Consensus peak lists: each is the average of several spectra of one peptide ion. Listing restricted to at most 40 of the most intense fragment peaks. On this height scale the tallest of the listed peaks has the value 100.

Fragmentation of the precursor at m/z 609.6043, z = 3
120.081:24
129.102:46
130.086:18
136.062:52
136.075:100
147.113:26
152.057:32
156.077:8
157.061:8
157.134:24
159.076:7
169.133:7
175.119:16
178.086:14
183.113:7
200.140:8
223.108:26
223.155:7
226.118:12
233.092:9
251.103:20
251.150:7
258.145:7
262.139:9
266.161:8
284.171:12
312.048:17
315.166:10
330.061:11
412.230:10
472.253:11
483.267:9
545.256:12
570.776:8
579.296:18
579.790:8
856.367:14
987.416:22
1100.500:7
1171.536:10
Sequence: YSSNIALMC[+57.0215]GSGCAGAHK - 90%
Calculated monoisotopic mass: 1825.7910 Da | Explained intensity: 43% | Backbone bonds with an ion: 5 of 17 | Source protein: Pyruvate dehydrogenase [ubiquinone] (poxB, P07003) | Species: Escherichia coli
Fragment ions: y1-H2O at 129.102, y1-NH3 at 130.086, imm Y at 136.075, y1 at 147.113, a2 at 223.108, b2-H2O at 233.092, b2 at 251.103, y2-H2O at 266.161, y2 at 284.171, int. SNI at 315.166, y4 at 412.230, y5 at 483.267

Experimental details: The sample originates from Escherichia coli. The technique used to fragment the peptides was HCD.